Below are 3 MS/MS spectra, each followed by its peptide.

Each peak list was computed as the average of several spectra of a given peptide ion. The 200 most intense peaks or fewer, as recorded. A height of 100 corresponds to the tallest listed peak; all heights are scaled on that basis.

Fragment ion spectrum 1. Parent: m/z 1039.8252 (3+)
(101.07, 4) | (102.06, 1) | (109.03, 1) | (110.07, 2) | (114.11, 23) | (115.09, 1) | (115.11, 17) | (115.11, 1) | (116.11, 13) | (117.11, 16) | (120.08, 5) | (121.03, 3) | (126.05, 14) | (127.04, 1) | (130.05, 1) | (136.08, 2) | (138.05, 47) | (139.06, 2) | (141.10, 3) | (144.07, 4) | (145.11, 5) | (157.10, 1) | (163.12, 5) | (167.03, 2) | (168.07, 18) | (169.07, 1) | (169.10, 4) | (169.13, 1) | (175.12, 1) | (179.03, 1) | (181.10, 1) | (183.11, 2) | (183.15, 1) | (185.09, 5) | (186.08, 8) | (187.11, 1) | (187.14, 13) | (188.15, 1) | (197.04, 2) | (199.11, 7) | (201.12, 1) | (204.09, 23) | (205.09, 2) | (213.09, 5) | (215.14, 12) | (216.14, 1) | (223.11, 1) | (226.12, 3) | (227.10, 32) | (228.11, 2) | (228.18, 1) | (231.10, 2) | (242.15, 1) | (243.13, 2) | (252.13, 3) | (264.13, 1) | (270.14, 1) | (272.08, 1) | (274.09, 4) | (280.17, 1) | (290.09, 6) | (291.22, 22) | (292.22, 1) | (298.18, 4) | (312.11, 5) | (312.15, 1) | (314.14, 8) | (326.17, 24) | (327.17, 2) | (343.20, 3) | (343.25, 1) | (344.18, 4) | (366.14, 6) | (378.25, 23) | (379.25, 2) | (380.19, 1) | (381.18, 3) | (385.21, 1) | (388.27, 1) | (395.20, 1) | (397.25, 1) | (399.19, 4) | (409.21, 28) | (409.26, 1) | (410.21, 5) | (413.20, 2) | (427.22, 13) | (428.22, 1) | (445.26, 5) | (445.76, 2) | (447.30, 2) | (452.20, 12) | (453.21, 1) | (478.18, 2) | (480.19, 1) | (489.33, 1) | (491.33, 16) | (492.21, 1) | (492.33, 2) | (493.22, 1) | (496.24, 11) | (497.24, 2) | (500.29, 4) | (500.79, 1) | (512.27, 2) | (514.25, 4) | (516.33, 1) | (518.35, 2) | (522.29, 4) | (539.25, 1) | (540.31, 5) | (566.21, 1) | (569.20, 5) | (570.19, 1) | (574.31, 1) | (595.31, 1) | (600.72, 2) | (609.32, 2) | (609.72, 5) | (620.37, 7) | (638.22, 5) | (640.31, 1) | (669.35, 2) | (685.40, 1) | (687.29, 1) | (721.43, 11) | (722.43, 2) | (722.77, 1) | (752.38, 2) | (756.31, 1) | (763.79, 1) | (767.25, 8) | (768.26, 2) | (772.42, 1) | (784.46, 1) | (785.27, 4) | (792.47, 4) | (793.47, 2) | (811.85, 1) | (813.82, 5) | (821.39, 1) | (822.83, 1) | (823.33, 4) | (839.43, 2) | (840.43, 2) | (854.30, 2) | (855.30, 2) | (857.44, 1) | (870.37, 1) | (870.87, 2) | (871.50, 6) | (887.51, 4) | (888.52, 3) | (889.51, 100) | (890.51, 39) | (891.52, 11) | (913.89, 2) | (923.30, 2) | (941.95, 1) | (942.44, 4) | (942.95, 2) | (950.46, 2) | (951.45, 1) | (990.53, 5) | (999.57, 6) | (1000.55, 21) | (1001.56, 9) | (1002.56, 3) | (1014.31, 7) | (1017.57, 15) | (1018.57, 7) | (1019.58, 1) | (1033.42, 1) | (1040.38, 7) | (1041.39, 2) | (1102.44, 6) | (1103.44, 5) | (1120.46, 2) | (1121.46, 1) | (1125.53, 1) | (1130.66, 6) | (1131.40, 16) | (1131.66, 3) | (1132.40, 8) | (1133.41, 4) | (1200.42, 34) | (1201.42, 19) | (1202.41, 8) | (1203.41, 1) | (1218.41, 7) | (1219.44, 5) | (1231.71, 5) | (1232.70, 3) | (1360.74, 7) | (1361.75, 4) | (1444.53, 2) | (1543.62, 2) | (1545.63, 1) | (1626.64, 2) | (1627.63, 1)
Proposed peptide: [iTRAQ4plex]-S[Phospho]PC[Carbamidomethyl]SESC[Carbamidomethyl]VSPEVTIETLQPATELSK[iTRAQ4plex]
Estimated confidence: 0.99
Other possibilities: nothing close
Fragment matches: y7 889.51 | y7 iso1 890.51 | b9-H2O 1200.42 | internal-PE 227.10 | internal-PEV 326.17 | y2 378.25 | tag reporter 114.11 | y1 291.22 | y8-NH3 1000.55 | b9-H2O iso1 1201.42 | tag reporter 115.11 | y3 491.33 | tag reporter 117.11 | b8 1131.40 | y8 1017.57 | internal-PEVT 427.22 | internal-TI-CO 187.14 | tag reporter 116.11 | internal-TI 215.14 | y7 iso2 891.52 | y5 721.43 | y8-NH3 iso1 1001.56 | b8 iso1 1132.40 | b5-H2O 767.25 | internal-SPE 314.14 | b9-H2O iso2 1202.41 | b7-H2O 1014.31 | y8 iso1 1018.57 | y11 1360.74 | internal-PE-CO 199.11 | y4 620.37 | b9 1218.41 | y7-H2O 871.50 | y8-H2O 999.57 | y9 1130.66 | internal-PEVTI 540.31 | intact tag 145.11 | internal-ET-H2O 213.09 | b4-H2O 638.22 | y7++ 445.26 | b3 569.20 | y10 1231.71 | b1 312.11 | internal-SP 185.09 | internal-PA 169.10 | internal-TIE 344.18 | y6 792.47 | b5 785.27 | Q immonium 101.07 | y8-H2O++ 500.29 | y11 iso1 1361.75 | internal-PATE 399.19 | b8 iso2 1133.41 | y10 iso1 1232.70 | internal-PAT-H2O 252.13 | internal-PA-CO 141.10 | y9 iso1 1131.66 | internal-TLQ 343.20 | internal-QP 226.12 | y8-NH3 iso2 1002.56 | b11 1444.53 | y2 iso1 379.25 | b6-H2O 854.30 | internal-IE 243.13 | internal-VSPE 413.20 | internal-PATEL 512.27 | b12 1543.62 | internal-ET 231.10 | y6 iso1 793.47 | b9-H3PO4 1120.46 | internal-VT-H2O 183.11 | internal-PE iso1 228.11 | internal-PEV iso1 327.17 | y7++ iso1 445.76 | b13-H2O 1626.64 | internal-PEVTIE 669.35 | y5 iso1 722.43 | y3 iso1 492.33 | b5-H2O iso1 768.26 | b6-H2O iso1 855.30 | internal-SP-CO 157.10 | b8-H3PO4 1033.42 | internal-LQ 242.15 | b9-H2O iso3 1203.41 | b13-H2O iso1 1627.63 | y8-H2O++ iso1 500.79 | y1 iso1 292.22 | internal-VT 201.12 | b5-H3PO4 687.29 | b9-H3PO4 iso1 1121.46 | internal-TI iso1 216.14 | y8 iso2 1019.58 | E immonium 102.06 | internal-PAT 270.14 | internal-TI-CO iso1 188.15 | tag reporter 115.11 | internal-PEVT iso1 428.22 | b3 iso1 570.19 | internal-VS 187.11

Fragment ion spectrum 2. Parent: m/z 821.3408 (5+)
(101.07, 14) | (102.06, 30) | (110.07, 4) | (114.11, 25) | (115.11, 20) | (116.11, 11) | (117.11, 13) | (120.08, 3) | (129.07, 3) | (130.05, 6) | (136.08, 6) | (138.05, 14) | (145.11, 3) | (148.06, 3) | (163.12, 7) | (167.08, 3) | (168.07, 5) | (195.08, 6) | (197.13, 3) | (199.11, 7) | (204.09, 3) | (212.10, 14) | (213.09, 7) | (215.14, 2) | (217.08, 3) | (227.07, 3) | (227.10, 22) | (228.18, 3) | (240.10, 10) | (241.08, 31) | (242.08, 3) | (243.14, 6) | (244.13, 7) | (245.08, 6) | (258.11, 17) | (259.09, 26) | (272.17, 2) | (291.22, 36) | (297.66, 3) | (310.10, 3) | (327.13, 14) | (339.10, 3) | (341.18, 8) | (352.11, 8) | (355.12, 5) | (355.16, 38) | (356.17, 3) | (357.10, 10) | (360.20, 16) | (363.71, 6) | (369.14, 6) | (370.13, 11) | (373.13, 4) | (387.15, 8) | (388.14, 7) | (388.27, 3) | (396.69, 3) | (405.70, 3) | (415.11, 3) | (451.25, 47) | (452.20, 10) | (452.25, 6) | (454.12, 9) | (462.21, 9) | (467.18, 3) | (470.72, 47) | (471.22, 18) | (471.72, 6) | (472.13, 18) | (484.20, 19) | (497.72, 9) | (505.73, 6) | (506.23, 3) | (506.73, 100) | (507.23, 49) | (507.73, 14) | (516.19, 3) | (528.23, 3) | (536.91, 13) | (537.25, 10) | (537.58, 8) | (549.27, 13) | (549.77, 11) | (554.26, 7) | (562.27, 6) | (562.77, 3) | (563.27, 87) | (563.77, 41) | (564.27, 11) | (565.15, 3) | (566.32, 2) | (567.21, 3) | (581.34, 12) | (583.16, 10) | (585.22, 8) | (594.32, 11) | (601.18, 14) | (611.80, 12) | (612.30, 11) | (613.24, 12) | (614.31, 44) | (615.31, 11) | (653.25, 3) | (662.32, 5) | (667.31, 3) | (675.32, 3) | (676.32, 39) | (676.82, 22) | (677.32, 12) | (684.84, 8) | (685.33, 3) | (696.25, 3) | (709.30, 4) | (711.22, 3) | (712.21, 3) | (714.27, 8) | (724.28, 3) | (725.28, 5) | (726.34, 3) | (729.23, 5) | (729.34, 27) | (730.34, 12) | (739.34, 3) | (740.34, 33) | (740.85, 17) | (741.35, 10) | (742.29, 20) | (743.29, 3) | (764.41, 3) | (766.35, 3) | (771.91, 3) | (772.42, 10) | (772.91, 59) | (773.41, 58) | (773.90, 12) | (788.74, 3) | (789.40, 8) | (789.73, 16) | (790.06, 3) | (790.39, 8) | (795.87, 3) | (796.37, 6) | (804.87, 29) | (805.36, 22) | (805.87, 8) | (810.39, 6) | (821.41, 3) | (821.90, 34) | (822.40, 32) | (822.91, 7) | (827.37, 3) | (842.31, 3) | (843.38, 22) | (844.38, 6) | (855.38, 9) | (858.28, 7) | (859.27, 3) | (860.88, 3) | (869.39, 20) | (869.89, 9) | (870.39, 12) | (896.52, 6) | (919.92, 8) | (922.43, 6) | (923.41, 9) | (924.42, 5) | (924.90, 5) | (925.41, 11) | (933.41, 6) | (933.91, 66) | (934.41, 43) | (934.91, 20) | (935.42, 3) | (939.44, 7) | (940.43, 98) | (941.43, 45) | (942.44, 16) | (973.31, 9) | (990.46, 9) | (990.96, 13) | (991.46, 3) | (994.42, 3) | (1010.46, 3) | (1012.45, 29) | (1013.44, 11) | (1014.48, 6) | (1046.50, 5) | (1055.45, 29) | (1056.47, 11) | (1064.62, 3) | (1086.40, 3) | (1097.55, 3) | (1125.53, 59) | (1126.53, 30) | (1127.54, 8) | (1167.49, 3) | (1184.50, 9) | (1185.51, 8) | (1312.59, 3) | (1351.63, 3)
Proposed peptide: [iTRAQ4plex]-GSAPHSESDIPEQEEEILGS[Phospho]DDDEQEDPNDYC[Carbamidomethyl]K[iTRAQ4plex]
Estimated confidence: 0.99
Other possibilities: nothing close
Fragment matches: b9++ 506.73 | y6 940.43 | b10++ 563.27 | b16++ 933.91 | b10 1125.53 | b9++ iso1 507.23 | y2 451.25 | y6++ 470.72 | y6 iso1 941.43 | y3 614.31 | b16++ iso1 934.41 | b10++ iso1 563.77 | b12++ 676.32 | internal-PEQ 355.16 | y1 291.22 | b13++ 740.34 | internal-EE-H2O 241.08 | E immonium 102.06 | b10 iso1 1126.53 | b9 1012.45 | y7 1055.45 | b14++ 804.87 | y4 729.34 | internal-EE 259.09 | tag reporter 114.11 | b12++ iso1 676.82 | b14++ iso1 805.36 | internal-PE 227.10 | y5 843.38 | b15++ 869.39 | tag reporter 115.11 | internal-PEQEEE 742.29 | b16++ iso2 934.91 | internal-PEQE 484.20 | y6++ iso1 471.22 | b13++ iso1 740.85 | internal-EQ 258.11 | y6 iso2 942.44 | b3 360.20 | internal-DPN 327.13 | b9++ iso2 507.73 | internal-PN 212.10 | Q immonium 101.07 | tag reporter 117.11 | b17++ iso1 990.96 | y4 iso1 730.34 | b15++ iso2 870.39 | b12++ iso2 677.32 | b11++ 611.80 | internal-PEQEE 613.24 | y7 iso1 1056.47 | b9 iso1 1013.44 | y3 iso1 615.31 | tag reporter 116.11 | b11++ iso1 612.30 | b10++ iso2 564.27 | internal-EEE-H2O 370.13 | b5 594.32 | b13++ iso2 741.35 | internal-EQ-H2O 240.10 | b15++ iso1 869.89 | y6-NH3 923.41 | b9-H2O++ 497.72 | y6-NH3++ 462.21 | b17++ 990.46 | y8 1184.50 | y8 iso1 1185.51 | internal-EQE 387.15 | b14++ iso2 805.87 | b6++ 341.18 | b10 iso2 1127.54 | internal-PE-CO 199.11 | internal-EEE 388.14 | b10-H2O++ 554.26 | internal-DP 213.09 | b7 810.39 | y6++ iso2 471.72 | internal-DE 245.08 | y5 iso1 844.38 | internal-EQE-H2O 369.14 | y6-H2O 922.43 | Y immonium 136.08 | y2 iso1 452.25 | internal-DEQ-H2O 355.12 | y6-NH3 iso1 924.42 | b16-H2O++ 924.90 | internal-DEQ 373.13 | H immonium 110.07 | b7++ 405.70 | internal-SE 217.08 | internal-DE-H2O 227.07 | internal-PEQEEE iso1 743.29 | b16++ iso3 935.42 | b5++ 297.66 | b12-H2O++ 667.31 | b17++ iso2 991.46 | internal-PHSESD 653.25 | b15-NH3++ 860.88 | b12 1351.63 | y8-NH3 1167.49 | b7-H2O++ 396.69 | internal-PEQ iso1 356.17 | a10 1097.55 | internal-EQEE 516.19 | intact tag 145.11 | b14-H2O++ 795.87 | y7++ 528.23 | internal-EE-H2O iso1 242.08 | a5 566.32

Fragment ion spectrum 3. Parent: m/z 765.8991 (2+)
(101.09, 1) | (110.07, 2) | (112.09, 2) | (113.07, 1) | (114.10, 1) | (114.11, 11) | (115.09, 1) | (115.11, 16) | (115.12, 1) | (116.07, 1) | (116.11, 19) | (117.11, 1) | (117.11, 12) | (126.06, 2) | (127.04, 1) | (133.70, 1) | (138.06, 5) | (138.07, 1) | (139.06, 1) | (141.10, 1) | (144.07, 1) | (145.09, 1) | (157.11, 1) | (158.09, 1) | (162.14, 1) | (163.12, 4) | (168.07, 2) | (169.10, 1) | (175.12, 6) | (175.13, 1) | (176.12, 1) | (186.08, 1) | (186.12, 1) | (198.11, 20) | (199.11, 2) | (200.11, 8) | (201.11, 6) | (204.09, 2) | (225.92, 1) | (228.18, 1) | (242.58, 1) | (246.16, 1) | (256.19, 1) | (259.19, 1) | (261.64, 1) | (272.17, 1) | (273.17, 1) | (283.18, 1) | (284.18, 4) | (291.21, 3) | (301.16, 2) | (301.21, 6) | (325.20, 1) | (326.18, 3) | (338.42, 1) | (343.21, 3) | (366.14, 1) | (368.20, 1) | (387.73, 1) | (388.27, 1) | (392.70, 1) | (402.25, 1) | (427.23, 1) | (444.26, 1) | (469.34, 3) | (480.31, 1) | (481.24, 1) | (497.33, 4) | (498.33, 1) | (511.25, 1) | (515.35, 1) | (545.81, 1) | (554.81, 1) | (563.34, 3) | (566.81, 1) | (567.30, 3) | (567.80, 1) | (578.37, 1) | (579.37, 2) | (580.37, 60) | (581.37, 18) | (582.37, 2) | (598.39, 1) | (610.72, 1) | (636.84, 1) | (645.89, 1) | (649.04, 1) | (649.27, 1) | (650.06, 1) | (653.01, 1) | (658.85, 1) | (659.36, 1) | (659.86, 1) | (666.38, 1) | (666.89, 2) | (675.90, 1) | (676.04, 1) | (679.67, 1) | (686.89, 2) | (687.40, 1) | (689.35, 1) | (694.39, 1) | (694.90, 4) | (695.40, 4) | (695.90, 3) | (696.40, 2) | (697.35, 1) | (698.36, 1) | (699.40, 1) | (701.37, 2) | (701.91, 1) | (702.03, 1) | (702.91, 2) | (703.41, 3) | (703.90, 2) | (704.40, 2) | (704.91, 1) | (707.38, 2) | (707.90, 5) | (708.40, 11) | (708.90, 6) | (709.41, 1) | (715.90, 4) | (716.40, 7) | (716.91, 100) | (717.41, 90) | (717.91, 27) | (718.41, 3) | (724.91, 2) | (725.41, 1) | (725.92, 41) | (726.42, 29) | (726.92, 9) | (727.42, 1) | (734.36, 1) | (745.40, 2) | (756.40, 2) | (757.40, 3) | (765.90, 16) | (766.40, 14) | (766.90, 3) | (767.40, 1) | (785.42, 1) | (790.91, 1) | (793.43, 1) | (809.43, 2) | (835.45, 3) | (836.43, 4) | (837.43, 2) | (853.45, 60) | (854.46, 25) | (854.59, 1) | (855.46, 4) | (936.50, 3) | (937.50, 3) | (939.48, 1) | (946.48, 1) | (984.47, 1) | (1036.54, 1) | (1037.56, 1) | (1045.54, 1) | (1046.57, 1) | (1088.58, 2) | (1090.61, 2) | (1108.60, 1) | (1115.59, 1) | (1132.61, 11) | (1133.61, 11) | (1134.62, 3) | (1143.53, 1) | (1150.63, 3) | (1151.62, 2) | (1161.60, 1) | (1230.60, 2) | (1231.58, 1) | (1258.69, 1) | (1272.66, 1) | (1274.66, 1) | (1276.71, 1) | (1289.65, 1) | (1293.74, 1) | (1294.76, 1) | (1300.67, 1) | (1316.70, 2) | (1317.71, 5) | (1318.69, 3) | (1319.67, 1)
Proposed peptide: [iTRAQ4plex]-RPVT[Phospho]PPSQTPAR
Estimated confidence: 0.99
Other possibilities: nothing close
Fragment matches: precursor-H3PO4++ 716.91 | precursor-H3PO4++ iso1 717.41 | b4-H3PO4 580.37 | y8 853.45 | precursor-H3PO4++ iso2 717.91 | y8 iso1 854.46 | tag reporter 116.11 | b4-H3PO4 iso1 581.37 | precursor++ 765.90 | tag reporter 115.11 | precursor++ iso1 766.40 | tag reporter 117.11 | tag reporter 114.11 | y11-H3PO4 iso1 1133.61 | y11-H3PO4 1132.61 | y1 175.12 | b1 301.21 | y8-NH3 836.43 | y8 iso2 855.46 | b3 497.33 | precursor++ iso2 766.90 | precursor-H3PO4++ iso3 718.41 | y8-H2O 835.45 | y9-H3PO4 936.50 | y3 343.21 | y11-H3PO4 iso2 1134.62 | y3-NH3 326.18 | y9-H3PO4 iso1 937.50 | a3 469.34 | internal-TP 199.11 | R-NH3 immonium 112.09 | y7 756.40 | y11 1230.60 | y8-NH3 iso1 837.43 | b4-H3PO4 iso2 582.37 | b9-H3PO4 1090.61 | y6 659.36 | y1-H2O 157.11 | tag reporter 114.10 | b11-H3PO4 1258.69 | internal-PPSQT 511.25 | y1-NH3 158.09 | y11-H3PO4++ 566.81 | y8++ 427.23 | b9-H3PO4++ 545.81 | tag reporter 117.11 | precursor++ iso3 767.40 | tag reporter 115.12 | internal-PA 169.10 | b3 iso1 498.33 | y4 444.26 | b3-NH3 480.31 | y2 246.16 | y3-H2O 325.20 | y1 iso1 176.12 | internal-PA-CO 141.10

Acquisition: Taxon: Mus musculus. The experiment used HCD for fragmentation.